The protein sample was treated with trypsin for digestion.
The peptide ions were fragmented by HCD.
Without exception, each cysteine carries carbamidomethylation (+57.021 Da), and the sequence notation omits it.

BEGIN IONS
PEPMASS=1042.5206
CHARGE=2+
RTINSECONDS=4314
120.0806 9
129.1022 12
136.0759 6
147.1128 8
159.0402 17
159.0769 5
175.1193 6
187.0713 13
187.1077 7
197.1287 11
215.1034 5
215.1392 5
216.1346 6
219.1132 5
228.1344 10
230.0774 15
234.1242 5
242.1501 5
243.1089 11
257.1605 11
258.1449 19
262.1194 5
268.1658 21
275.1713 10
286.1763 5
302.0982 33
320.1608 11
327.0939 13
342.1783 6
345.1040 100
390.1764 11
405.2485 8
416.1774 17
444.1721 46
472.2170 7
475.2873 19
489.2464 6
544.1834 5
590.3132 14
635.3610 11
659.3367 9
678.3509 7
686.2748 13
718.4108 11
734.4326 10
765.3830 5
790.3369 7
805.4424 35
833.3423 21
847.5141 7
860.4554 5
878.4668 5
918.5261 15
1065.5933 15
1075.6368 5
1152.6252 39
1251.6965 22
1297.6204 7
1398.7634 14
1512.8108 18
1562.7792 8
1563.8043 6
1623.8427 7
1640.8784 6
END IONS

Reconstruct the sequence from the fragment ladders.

The precursor ion at m/z 1042.5206 carries charge 2+, so its neutral mass is 2083.027 Da.

y series, reading in from the C-terminus, initial value water plus a proton (19.018):
y1 147.1128: +128.0950 = K
y2 275.1713: +128.0585 = Q
y4 475.2873: +200.1160 = a mass that would fit L/I + S, or T + V
y5 590.3132: +115.0259 = D
y6 718.4108: +128.0976 = K
y7 805.4424: +87.0316 = S
y8 918.5261: +113.0837 = L/I
y9 1065.5933: +147.0672 = F
y10 1152.6252: +87.0319 = S
y11 1251.6965: +99.0713 = V
y12 1398.7634: +147.0669 = F
y13 1512.8108: +114.0474 = N
y14 1640.8784: +128.0676 = Q
Intact peptide (MH+) less the final y ion: 443.16 = a stretch that the mass alone does not identify

b series read N-terminus first; origin at a proton (1.007):
b1 159.0402: +158.0329 = D with the terminal +43.01
b2 230.0774: +71.0372 = A
b3 345.1040: +115.0266 = D
b4 444.1721: +99.0681 = V
b6 686.2748: +242.1027 = a mass that would fit N + Q
b7 833.3423: +147.0675 = F

That gives [+43.0058]-DADVQNFVSFLSKD[200.1160 Da]QK; these steps do not settle the rest. I and L are not distinguished.

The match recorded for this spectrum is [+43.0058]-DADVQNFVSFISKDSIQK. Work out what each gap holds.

200.1160 = SI (calculated 200.116)
The whole peptide comes to 2083.022 Da, against 2083.027 measured.

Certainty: 99%
Interpreted peaks: 147.1128 -> y1 +K; 275.1713 -> y2 +Q; 475.2873 -> y4 +SI; 590.3132 -> y5 +D; 718.4108 -> y6 +K; 805.4424 -> y7 +S; 918.5261 -> y8 +I; 1065.5933 -> y9 +F; 1152.6252 -> y10 +S; 1251.6965 -> y11 +V; 1398.7634 -> y12 +F; 1512.8108 -> y13 +N; 1640.8784 -> y14 +Q; 159.0402 -> b1 +[+43.0058]-D; 230.0774 -> b2 +A; 345.1040 -> b3 +D; 444.1721 -> b4 +V; 686.2748 -> b6 +QN; 833.3423 -> b7 +F; 129.1022 -> y1-H2O; 257.1605 -> y2-H2O; 258.1449 -> y2-NH3; 1623.8427 -> y14-NH3; 327.0939 -> b3-H2O; 416.1774 -> a4; 159.0769 -> int. AD-CO; 187.0713 -> int. AD; 187.1077 -> int. VS; 215.1034 -> int. DV; 216.1346 -> int. SK; 228.1344 -> int. VQ; 234.1242 -> int. NF-CO; 242.1501 -> int. IQ; 243.1089 -> int. QN; 262.1194 -> int. NF; 342.1783 -> int. VQN; 390.1764 -> int. QNF; 489.2464 -> int. VQNF; 120.0806 -> imm F